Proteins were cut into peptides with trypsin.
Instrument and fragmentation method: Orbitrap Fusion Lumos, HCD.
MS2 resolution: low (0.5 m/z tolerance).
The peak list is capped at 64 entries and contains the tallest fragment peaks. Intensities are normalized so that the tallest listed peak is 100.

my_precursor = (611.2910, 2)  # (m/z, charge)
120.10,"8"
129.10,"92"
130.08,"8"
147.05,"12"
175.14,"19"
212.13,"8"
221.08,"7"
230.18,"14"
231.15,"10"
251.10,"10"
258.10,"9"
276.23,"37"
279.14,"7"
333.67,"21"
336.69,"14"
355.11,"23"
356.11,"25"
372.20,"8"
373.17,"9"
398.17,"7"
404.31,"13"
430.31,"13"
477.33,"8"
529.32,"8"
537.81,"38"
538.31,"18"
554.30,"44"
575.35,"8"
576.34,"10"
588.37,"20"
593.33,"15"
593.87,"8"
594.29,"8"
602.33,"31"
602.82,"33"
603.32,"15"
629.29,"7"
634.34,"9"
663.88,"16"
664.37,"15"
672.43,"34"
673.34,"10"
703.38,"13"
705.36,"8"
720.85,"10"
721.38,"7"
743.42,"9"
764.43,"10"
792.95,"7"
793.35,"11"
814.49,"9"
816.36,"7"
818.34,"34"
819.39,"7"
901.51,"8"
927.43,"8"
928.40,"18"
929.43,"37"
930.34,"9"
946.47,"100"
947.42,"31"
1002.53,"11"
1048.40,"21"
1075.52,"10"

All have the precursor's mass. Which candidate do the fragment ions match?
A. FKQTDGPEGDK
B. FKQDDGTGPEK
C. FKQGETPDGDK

B, i.e. FKQDDGTGPEK.

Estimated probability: 0.99
Peak assignments: 129.10 [y1-H2O]; 147.05 [y1]; 276.23 [y2 or b2]; 373.17 [y3]; 404.31 [b3]; 430.31 [y4]; 537.81 [y10++]; 588.37 [y6]; 602.33 [p-H2O++]; 634.34 [b5]; 703.38 [y7]; 764.43 [a7]; 818.34 [y8]; 819.39 [y8 isotope]; 928.40 [b9-H2O or y9-H2O]; 929.43 [b9-NH3 or y9-NH3]; 946.47 [y9]; 947.42 [y9 isotope]; 1075.52 [b10]